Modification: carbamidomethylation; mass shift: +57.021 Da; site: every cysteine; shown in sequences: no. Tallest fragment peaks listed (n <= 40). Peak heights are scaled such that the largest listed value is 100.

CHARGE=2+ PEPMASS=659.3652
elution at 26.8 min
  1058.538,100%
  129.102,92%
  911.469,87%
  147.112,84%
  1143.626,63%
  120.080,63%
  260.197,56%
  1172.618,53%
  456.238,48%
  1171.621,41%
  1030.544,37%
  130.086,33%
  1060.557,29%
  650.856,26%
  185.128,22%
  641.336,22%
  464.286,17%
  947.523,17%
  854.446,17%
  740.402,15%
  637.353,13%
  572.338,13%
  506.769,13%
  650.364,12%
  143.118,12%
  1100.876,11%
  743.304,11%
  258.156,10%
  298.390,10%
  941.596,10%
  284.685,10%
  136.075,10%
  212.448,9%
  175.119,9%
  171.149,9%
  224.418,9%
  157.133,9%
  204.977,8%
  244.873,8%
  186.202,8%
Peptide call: RTPQGTVNGFIK, 99%
Precursor error: -3.2 ppm
Taxon: Flavobacterium johnsoniae
Measured neutral mass: 1316.716 Da
Order not fixed by the main ion series: R1-T2, P3-T6
Fragment matches:
  1058.538,100% [b(10)]
  129.102,92% [y(1)-H2O]
  911.469,87% [b(9)]
  147.112,84% [y(1)]
  1143.626,63% [a(11)]
  120.080,63% [imm. F]
  260.197,56% [y(2)]
  1172.618,53% [b(11) M+1]
  456.238,48% [b(9)(2+)]
  1171.621,41% [b(11)]
  1030.544,37% [a(10)]
  130.086,33% [y(1)-NH3]
  1060.557,29% [?]
  650.856,26% [parent-NH3(2+)]
  185.128,22% [?]
  641.336,22% [b(6)]
  464.286,17% [y(4)]
  947.523,17% [?]
  854.446,17% [b(8)]
  740.402,15% [b(7)]
  637.353,13% [?]
  572.338,13% [?]
  506.769,13% [?]
  650.364,12% [parent-H2O(2+)]
  143.118,12% [?]
  1100.876,11% [?]
  743.304,11% [?]
  258.156,10% [b(2)]
  298.390,10% [?]
  941.596,10% [?]
  284.685,10% [?]
  136.075,10% [?]
  212.448,9% [?]
  175.119,9% [?]
  171.149,9% [?]
  224.418,9% [?]
  157.133,9% [?]
  204.977,8% [?]
  244.873,8% [?]
  186.202,8% [?]

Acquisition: Organism of origin: Flavobacterium johnsoniae UW101. Experimental condition: strain: UW101; extract: SDS-PAGE gel bands, trypsin digest. Proteolysis was carried out with trypsin. Which instrument? Orbitrap Fusion Lumos.